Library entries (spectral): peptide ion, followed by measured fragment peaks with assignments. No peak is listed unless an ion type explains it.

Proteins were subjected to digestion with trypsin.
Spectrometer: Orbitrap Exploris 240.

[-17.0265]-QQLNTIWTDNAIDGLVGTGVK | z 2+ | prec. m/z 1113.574
159.092  7% imm(W)
198.087  8% internal NT-H2O
216.098  10% internal NT
228.135  6% internal LN
240.098  8% b2
303.203  6% y3
311.172  11% internal LNT-H2O
325.187  4% a3
329.182  7% internal LNT
353.182  9% b3
402.162  7% internal TDNA
461.272  26% y5
467.225  8% b4
550.262  100% b5-H2O
560.340  17% y6
568.272  45% b5
663.345  19% b6-H2O
681.356  5% b6
730.445  27% y8
845.472  20% y9
867.434  11% b7
958.558  9% y10
1029.589  7% y11
1143.630  9% y12
1258.663  11% y13
1268.595  4% b11
1359.711  28% y14
1527.779  7% y15-H2O
1528.780  7% y15-H2O isotope
1545.789  54% y15
1658.875  5% y16
Probability correct: 0.99

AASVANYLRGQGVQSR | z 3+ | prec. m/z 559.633
158.093  3% y1-NH3
159.113  17% internal SV-CO
175.119  7% y1
187.107  8% internal SV
212.103  11% b3-H2O
230.114  9% b3
240.134  3% internal ASV-H2O
258.145  3% internal ASV
311.171  6% b4-H2O
444.245  4% y8^2+
500.785  9% y9^2+
546.299  4% y5
573.803  3% y10-NH3^2+
582.317  12% y10^2+
630.828  5% y11-NH3^2+
639.339  38% y11^2+
666.343  6% y12-NH3^2+
674.857  100% y12^2+
724.392  26% y13^2+
731.381  9% y7
758.905  5% y14-H2O^2+
767.907  63% y14^2+
794.920  2% y15-NH3^2+
803.426  9% y15^2+
870.455  2% y8-NH3
1146.609  3% y10-NH3
Probability correct: 0.99